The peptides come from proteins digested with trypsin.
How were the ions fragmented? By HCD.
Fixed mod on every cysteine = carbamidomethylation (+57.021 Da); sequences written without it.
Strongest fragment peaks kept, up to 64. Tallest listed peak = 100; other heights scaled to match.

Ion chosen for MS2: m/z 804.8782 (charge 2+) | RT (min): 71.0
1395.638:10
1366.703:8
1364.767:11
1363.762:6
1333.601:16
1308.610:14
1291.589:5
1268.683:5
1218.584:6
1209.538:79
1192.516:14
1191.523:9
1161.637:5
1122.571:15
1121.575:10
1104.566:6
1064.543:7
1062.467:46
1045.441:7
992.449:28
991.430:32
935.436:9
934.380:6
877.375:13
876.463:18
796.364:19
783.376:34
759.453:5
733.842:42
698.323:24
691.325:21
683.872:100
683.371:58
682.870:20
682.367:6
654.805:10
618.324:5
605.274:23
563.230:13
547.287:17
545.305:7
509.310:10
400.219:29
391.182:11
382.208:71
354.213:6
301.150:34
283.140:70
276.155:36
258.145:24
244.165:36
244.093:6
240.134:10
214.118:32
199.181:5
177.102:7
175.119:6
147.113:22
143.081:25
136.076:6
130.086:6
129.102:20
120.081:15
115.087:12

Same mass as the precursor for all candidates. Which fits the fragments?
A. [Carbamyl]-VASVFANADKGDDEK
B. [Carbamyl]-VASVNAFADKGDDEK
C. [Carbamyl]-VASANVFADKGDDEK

[Carbamyl]-VASVFANADKGDDEK, choice A. b and y ions with a match: 22 for A, 19 for B and 16 for C.

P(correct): 0.99
Matched peaks: 115.087 -> a1 | 120.081 -> immonium F | 129.102 -> y1-18 | 130.086 -> y1-17 | 143.081 -> b1 | 147.113 -> y1 | 214.118 -> b2 | 258.145 -> y2-18 | 276.155 -> y2 | 283.140 -> b3-18 | 301.150 -> b3 | 382.208 -> b4-18 | 391.182 -> y3 | 400.219 -> b4 | 547.287 -> b5 | 563.230 -> y5 | 605.274 -> y11^2+ | 618.324 -> b6 | 654.805 -> y12^2+ | 691.325 -> y6 | 698.323 -> y13^2+ | 733.842 -> y14^2+ | 796.364 -> prec-17^2+ | 991.430 -> y9 | 1045.441 -> y10-17 | 1062.467 -> y10 | 1191.523 -> y11-18 | 1192.516 -> y11-17 | 1209.538 -> y11 | 1218.584 -> b12 | 1291.589 -> y12-17 | 1308.610 -> y12 | 1333.601 -> b13 | 1395.638 -> y13